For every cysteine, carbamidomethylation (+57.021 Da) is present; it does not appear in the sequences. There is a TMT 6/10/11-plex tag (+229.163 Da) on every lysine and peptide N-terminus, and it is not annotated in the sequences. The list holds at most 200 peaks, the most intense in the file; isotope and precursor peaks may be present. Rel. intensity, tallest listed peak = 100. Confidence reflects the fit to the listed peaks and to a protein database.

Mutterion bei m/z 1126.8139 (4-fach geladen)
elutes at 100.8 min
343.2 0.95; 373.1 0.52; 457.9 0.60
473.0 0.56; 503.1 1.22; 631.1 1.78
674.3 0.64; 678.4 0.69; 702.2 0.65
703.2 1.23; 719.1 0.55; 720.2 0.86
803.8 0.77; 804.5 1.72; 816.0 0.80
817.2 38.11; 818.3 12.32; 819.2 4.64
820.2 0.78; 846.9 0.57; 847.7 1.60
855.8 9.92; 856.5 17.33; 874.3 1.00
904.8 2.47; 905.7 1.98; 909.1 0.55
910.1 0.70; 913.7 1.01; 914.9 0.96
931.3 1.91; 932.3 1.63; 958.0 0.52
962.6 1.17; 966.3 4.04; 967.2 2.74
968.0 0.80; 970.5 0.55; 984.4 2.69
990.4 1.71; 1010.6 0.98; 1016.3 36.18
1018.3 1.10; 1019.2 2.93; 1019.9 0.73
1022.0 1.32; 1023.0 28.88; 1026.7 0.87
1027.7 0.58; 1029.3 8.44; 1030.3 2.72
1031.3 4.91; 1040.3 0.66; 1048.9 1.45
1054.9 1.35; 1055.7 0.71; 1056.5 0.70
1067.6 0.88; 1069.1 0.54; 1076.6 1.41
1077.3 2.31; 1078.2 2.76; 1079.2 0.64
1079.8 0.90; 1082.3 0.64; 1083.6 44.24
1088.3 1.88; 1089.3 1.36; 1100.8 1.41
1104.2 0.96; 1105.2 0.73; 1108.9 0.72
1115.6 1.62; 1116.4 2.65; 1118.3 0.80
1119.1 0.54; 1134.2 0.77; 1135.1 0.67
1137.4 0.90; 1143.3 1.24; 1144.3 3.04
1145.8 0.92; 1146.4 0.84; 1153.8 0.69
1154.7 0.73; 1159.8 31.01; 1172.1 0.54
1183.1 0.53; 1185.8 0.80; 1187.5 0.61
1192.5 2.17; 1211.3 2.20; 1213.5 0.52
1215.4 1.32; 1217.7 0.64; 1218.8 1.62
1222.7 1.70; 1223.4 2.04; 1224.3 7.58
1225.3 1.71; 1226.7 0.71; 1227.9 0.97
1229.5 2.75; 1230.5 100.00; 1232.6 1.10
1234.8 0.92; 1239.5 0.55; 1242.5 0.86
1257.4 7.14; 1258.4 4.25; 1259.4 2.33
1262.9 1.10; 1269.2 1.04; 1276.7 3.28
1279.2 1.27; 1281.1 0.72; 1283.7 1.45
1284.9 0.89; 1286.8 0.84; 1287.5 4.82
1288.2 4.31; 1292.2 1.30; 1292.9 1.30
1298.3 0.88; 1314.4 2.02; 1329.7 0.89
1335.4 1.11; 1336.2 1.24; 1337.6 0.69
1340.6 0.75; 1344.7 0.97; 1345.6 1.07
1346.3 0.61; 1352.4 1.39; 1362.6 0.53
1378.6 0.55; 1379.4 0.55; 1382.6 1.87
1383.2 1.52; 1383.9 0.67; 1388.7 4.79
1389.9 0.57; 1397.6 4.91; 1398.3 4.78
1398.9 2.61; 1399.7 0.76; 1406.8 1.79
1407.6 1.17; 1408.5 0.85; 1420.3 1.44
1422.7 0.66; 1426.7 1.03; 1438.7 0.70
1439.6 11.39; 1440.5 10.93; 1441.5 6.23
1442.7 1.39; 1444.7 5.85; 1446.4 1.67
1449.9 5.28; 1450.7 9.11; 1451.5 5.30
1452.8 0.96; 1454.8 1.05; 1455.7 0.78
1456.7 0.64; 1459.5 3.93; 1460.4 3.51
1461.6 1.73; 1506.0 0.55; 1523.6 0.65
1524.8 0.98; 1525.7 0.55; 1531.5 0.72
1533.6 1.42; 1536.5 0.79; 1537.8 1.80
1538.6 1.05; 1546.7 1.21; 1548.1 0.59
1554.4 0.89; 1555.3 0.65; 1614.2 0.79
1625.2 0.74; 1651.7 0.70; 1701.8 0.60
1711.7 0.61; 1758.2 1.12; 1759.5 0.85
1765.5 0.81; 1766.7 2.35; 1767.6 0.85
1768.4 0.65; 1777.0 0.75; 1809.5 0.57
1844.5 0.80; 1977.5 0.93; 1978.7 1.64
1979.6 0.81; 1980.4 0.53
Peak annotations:
y12 1439.6
y14^2 +RD 855.8
y22^2 1287.5
y26^3 1083.6
y28^3 +LD 1159.8
b5 817.2
b7 +PD 1029.3
b9 +LD 1257.4
b11 +SD 1459.5
b13^2 +KD 966.3
b21^2 1397.6
b21-H2O^2 1388.7
a9 1229.5
y24^3 or b23-H2O^3 1016.3
b5 isotope 818.3
b7 isotope 1030.3
b9 isotope 1258.4
y12 isotope 1440.5
b11 isotope 1460.4
Peptide: LCQADPDLDSDKDETGAYLIDRDPTYFGPVLNYLR
Confidence: 99%
Competing matches: none found
Molecular formula: C194[13C]8H309N47[15N]2O65S | Error: -1.0 ppm | Share of listed intensity explained: 39% | Bond coverage: 7 of 34 | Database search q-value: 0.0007 | Organism: Mus musculus | Neutral mass: 4503.226 Da

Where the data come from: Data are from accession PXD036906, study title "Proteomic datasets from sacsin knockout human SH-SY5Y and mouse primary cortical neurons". The sample material stems from Mus musculus. Digestion: trypsin. Fragmentation mode: CID. Fragment masses are of low resolution, good to about 0.5 m/z.